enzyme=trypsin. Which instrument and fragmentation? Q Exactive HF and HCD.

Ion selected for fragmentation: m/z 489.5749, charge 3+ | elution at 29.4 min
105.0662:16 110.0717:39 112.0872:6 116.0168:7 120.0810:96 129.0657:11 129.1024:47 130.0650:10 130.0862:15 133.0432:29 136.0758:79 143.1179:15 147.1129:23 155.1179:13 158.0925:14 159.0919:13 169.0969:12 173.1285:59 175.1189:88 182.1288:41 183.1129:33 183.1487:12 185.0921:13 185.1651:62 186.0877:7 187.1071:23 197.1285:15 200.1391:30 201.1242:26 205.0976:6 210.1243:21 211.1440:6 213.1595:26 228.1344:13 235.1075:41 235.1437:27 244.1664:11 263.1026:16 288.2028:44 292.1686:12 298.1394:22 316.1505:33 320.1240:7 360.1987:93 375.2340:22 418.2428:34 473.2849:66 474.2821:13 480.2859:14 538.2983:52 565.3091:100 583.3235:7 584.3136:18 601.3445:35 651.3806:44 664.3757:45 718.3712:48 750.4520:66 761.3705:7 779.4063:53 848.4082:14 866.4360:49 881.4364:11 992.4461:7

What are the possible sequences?
  IVDFGSSC[+57.0215]QLGQR, confident

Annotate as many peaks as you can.
175.12 (y_1); 360.20 (y_3); 473.28 (y_4); 601.34 (y_5); 761.37 (y_6); 848.41 (y_7); 992.45 (y_9); 213.16 (b_2); 158.09 (y_1-NH3); 584.31 (y_5-NH3); 185.17 (a_2); 320.12 (DFG internal); 112.09 (imm(R-NH3)); 120.08 (imm(F)); 133.04 (imm(C(cam)))

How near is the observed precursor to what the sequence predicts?
+3.1 ppm, based on a calculated m/z of 489.5734.

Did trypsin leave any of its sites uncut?
Zero.